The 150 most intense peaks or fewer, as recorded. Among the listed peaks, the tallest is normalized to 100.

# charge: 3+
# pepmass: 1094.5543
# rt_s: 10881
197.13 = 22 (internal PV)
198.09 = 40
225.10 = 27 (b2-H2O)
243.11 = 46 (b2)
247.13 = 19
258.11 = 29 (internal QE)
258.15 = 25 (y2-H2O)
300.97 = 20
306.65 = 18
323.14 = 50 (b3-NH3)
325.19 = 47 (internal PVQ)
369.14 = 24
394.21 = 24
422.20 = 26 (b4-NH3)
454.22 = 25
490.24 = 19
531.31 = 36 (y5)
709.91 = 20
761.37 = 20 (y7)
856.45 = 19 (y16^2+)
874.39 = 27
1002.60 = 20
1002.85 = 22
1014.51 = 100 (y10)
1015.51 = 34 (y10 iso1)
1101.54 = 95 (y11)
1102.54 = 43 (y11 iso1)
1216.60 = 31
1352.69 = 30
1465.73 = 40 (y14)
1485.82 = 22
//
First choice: QNPVQEQEYLLDLFVNHISPGVDDAALEK (90%)
Modified residues: none | Molecular formula: C146H225N37O49 | Mass error: +4.8 ppm | Intensity explained: 64% | From protein: Aconitate hydratase B (acn, Q8KEY9) | Location: 38-66 | Taxon: Chlorobaculum tepidum

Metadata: The sample material stems from Chlorobaculum tepidum TLS. Recorded for this sample: material: whole cell lysate; time: 40 hours post incubation. Proteolytic enzyme: trypsin. Peptide fragmentation: HCD.